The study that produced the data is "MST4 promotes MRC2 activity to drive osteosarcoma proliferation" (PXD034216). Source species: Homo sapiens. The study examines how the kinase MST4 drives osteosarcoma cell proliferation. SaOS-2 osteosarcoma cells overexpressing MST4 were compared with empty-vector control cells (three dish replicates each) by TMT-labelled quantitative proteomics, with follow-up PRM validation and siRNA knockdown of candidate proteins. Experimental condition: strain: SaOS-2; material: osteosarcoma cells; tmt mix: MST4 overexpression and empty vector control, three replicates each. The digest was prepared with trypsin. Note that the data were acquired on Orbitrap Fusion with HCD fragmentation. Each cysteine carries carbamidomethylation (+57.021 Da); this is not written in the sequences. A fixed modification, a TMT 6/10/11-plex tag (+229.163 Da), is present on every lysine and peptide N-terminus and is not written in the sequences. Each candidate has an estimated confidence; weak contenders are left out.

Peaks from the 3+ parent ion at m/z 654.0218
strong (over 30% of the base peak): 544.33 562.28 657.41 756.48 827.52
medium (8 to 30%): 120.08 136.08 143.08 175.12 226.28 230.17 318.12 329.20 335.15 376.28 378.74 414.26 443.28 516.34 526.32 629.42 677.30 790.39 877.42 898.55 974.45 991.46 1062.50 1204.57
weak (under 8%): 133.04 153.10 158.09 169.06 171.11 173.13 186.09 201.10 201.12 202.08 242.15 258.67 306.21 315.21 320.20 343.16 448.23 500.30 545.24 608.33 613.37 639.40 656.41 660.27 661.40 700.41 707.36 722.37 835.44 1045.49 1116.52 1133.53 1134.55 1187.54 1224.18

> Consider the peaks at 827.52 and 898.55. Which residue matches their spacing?
Subtraction gives 71.03, which matches the residue mass of alanine (A) (71.04).

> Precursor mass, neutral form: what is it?
1959.044 Da, found by subtracting 1.00728 from the m/z and multiplying the difference by 3.

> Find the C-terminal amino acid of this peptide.
The residue is arginine (R).

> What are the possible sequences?
VNTLVAAANSLDNLCR, probability 99%

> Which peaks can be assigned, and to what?
657.41 (b4) | 544.33 (b3) | 756.48 (b5) | 562.28 (y4) | 827.52 (b6) | 677.30 (y5) | 175.12 (y1) | 991.46 (y8) | 790.39 (y6) | 1062.50 (y9) | 230.17 (cleaved tag) | 877.42 (y7) | 318.12 (y2-NH3) | 335.15 (y2) | 143.08 (internal-AA) | 526.32 (b3-H2O) | 516.34 (a3) | 629.42 (a4) | 1204.57 (y11) | 443.28 (b2) | 898.55 (b7) | 1133.53 (y10) | 1187.54 (y11-NH3) | 171.11 (internal-VA) | 448.23 (y3) | 202.08 (internal-NS) | 158.09 (y1-NH3) | 186.09 (internal-AN) | 343.16 (internal-LDN) | 242.15 (internal-VAA) | 639.40 (b4-H2O) | 1116.52 (y10-NH3) | 133.04 (imm. C(cam)) | 173.13 (internal-SL-CO) | 201.12 (internal-SL)

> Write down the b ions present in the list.
b2, b3, b4, b5, b6 and b7.

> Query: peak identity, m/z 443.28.
At m/z 443.28 the ion is b2, which denotes the first 2 residues (VN), charge 1+.

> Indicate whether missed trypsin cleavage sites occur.
It has none.